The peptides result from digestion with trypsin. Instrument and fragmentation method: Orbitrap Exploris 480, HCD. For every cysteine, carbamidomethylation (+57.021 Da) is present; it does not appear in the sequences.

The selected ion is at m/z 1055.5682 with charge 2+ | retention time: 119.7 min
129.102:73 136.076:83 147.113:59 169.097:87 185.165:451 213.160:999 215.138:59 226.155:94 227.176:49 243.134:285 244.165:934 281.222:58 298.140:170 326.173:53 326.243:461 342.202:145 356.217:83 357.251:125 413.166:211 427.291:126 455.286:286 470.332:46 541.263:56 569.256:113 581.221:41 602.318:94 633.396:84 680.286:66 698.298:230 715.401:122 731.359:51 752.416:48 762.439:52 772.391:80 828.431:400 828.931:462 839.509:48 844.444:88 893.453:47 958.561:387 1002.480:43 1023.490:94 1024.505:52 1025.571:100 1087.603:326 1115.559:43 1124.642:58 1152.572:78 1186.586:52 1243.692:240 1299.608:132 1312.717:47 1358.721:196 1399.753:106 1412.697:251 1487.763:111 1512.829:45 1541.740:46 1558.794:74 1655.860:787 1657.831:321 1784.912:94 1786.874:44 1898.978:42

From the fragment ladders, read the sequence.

With m/z 1055.5682 and charge 2+, the precursor has a neutral mass of 2109.122 Da.

We read the y series from the C-terminus, starting from water plus a proton (19.018):
y1 147.113: +128.095 = K
y2 244.165: +97.052 = P
y3 357.251: +113.086 = L/I
y4 470.332: +113.081 = L/I
y5 633.396: +163.064 = Y
y6 762.439: +129.043 = E
y8 958.561: +196.122 = a gap consistent with P + V
y9 1087.603: +129.042 = E
y 1243.692: +156.089 = a gap consistent with R, or G + V
y 1358.721: +115.029 = D
y 1487.763: +129.042 = E
y 1558.794: +71.031 = A
y 1655.860: +97.066 = P
Step from the final y ion to the whole peptide (MH+): 454.27 = a gap, not read here

Beginning at a proton (1.007), read the b ions from the N-terminus:
b2 213.160: +212.153 = a gap consistent with L/I + V
b3 326.243: +113.083 = L/I
b4 455.286: +129.043 = E
b 752.416: +297.130 = a gap, not read here
b 1152.572: +400.156 = a gap, not read here

Putting the steps together: [gap 212.153]LEPAED[gap 156.089]E[gap 196.122]EYLLPK. This is not a full sequence. Leu and Ile weigh the same, so both are written L.

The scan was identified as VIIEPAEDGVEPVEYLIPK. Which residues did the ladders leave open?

VI weighs 212.152, for the gap of 212.153.
GV weighs 156.090, for the gap of 156.089.
PV weighs 196.121, for the gap of 196.122.
Total: 2109.125 Da calculated, 2109.122 Da from the precursor.

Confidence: very high, 99%
Identified fragments:
b2 213.160
y2 244.165
y15 1655.860
y15++ isotope 828.931
b3 326.243
a2 185.165
y15++ 828.431
y8 958.561
y9 1087.603
b4 455.286
int(IE) 243.134
y11 1243.692
int(PAED) 413.166
y12 1358.721
int(EPA) 298.140
a4 427.291
y3 357.251
int(PVEYLI) 715.401
int(PAEDGV) 569.256
y13 1487.763
y2-H2O 226.155
int(PVEYL) 602.318
int(PA) 169.097
y5 633.396
int(IIE) 356.217
immonium Y 136.076
b11 1152.572
y14 1558.794
y1-H2O 129.102
int(IE-CO) 215.138
y1 147.113
int(VEP) 326.173
y6 762.439
int(II) 227.176
b7 752.416
y4 470.332